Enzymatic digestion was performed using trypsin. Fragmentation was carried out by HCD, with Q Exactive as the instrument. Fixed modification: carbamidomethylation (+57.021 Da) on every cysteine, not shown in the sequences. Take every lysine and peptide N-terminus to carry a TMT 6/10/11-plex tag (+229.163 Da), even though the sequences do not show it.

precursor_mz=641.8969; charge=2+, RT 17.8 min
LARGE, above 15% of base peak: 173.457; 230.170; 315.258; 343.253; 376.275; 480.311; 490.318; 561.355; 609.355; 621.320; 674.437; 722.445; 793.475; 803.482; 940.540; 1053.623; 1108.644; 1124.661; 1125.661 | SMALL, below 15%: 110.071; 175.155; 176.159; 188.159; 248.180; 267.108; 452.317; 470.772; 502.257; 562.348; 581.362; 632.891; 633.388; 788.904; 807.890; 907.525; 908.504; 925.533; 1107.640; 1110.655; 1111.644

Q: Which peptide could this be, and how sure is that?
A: LHELANK
Confidence in the match: confident

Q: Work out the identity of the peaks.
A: 110.071 (immonium H); 230.170 (cleaved tag); 267.108 (internal-HE); 315.258 (a1); 343.253 (b1); 376.275 (y1); 452.317 (a2); 470.772 (y6++); 480.311 (b2); 490.318 (y2); 561.355 (y3); 581.362 (a3); 609.355 (b3); 632.891 (precursor-H2O++); 633.388 (precursor-NH3++); 674.437 (y4); 722.445 (b4); 793.475 (b5); 803.482 (y5); 907.525 (b6); 940.540 (y6)

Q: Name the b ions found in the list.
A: b1, b2, b3, b4, b5 and b6.

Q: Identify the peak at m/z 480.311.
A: The ion b2 gives the peak at m/z 480.311; it corresponds to the first 2 residues (LH), charge 1+.

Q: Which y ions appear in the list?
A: y1, y2, y3, y4, y5 and y6.

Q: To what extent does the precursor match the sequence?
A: That is an error of -1.4 ppm, since the calculated m/z is 641.8978.